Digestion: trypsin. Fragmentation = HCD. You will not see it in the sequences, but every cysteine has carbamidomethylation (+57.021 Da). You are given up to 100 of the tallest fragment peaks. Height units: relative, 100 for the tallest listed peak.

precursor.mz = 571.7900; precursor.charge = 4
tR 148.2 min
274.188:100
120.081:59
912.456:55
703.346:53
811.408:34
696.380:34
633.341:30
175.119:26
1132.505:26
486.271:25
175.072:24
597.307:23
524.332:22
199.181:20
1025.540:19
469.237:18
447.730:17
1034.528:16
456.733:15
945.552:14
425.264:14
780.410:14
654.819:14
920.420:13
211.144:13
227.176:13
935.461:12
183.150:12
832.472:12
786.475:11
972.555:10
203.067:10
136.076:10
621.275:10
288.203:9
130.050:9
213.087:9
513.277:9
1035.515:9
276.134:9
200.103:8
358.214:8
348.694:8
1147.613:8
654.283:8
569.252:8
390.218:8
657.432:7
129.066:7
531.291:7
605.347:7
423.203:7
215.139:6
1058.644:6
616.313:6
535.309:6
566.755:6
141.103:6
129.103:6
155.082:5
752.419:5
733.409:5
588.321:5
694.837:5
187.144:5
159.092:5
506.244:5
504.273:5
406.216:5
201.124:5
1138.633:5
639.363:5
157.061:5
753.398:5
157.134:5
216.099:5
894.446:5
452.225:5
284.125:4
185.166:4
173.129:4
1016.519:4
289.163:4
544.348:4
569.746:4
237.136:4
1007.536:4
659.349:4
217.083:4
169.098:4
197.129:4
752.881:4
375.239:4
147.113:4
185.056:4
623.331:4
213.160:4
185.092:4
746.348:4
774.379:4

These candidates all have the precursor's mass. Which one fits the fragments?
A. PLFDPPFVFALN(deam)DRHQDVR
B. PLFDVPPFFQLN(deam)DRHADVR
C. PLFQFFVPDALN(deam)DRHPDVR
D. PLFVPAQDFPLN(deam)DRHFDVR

Answer: C, PLFQFFVPDALN(deam)DRHPDVR. Matched ions (b and y): 4 for A, 6 for B, 15 for C and 4 for D.

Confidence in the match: confident, 99%
Assignments: 175.12 y1+ | 274.19 y2+ | 623.33 y5+ | 390.22 y6++ | 447.73 y7++ | 597.31 y10++ | 654.82 y11++ | 703.35 y12++ | 469.24 y12+++ | 752.88 y13++ | 211.14 b2+ | 358.21 b3+ | 486.27 b4+ | 633.34 b5+ | 780.41 b6+ | 694.84 y12-NH3++ | 616.31 b5-NH3+ | 183.15 a2+ | 605.35 a5+ | 752.42 a6+ | 284.13 int(PDA) | 423.20 int(FQF) | 120.08 imm. F